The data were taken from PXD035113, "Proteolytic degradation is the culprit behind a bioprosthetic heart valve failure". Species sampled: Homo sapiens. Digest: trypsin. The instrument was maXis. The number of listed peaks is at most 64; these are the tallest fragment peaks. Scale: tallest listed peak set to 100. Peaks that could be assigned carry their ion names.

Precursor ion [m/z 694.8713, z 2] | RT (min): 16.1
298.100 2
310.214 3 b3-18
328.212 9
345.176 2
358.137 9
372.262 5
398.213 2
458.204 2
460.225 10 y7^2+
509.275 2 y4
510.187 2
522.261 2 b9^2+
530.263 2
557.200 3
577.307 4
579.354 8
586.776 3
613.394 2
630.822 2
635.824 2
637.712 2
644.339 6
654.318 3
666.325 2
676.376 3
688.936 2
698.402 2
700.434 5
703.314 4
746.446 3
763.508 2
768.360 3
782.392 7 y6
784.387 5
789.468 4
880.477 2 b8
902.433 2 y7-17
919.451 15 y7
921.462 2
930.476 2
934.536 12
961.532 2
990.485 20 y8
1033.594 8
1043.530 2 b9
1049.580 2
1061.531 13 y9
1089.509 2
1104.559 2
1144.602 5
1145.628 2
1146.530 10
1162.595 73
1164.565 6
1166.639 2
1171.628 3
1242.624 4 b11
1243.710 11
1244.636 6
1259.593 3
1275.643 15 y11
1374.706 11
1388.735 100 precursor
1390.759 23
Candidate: ILTAAHC(+57.02)LYQAK (99%)
Elemental formula: C62H101N17O17S | Calculated monoisotopic mass: 1387.7282 Da | Precursor mass error: -0.1 ppm | Backbone bonds with an ion: 8 of 11 | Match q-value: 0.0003 | Neutral mass: 1387.728 Da